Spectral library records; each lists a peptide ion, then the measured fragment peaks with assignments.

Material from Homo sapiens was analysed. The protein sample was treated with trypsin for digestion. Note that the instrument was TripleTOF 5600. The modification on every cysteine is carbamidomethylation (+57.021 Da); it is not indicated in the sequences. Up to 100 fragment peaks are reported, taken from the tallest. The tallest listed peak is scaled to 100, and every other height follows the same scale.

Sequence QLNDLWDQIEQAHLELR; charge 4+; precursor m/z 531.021
-----
'86.096': 14 L/I immonium
'130.064': 18
'133.060': 14
'159.085': 21
'159.095': 39 W immonium
'197.130': 31
'227.066': 21
'240.096': 15
'242.156': 14
'244.090': 53 int. DQ
'285.089': 14
'288.199': 32 y2
'302.115': 32 int. WD
'339.165': 28 b3-17
'343.161': 21 int. LND
'369.720': 14 y6(2+)
'371.185': 14
'399.238': 18 y3-18
'408.188': 22
'411.221': 19
'417.246': 25 y3
'418.243': 14
'425.231': 14 y7-17(2+)
'427.209': 14
'453.211': 42 b4-18
'454.186': 39 b4-17
'471.205': 28
'471.225': 68 b4
'489.264': 53 y8-18(2+)
'498.258': 57 y8(2+)
'498.785': 22
'507.931': 24
'539.289': 18
'554.798': 32
'554.821': 72
'566.292': 28 b5-18
'567.289': 32 b5-17
'584.279': 32
'584.303': 67 b5
'610.323': 63 y10-17(2+)
'618.848': 32 y10(2+)
'667.381': 43 y5
'667.415': 21
'667.847': 39 y11-17(2+)
'672.305': 18
'676.348': 100 y11(2+)
'708.335': 18
'738.410': 31
'738.444': 25
'752.375': 20 b6-18
'753.354': 31 b6-17
'769.398': 26 y12(2+)
'770.380': 18 b6
'849.447': 15 y7-17
'866.480': 73 y7
'867.387': 14 b7-18
'886.416': 16
'932.422': 18
'995.528': 25 y8
'996.500': 22
'1064.514': 15
'1109.590': 14
-----
Match probability: 99%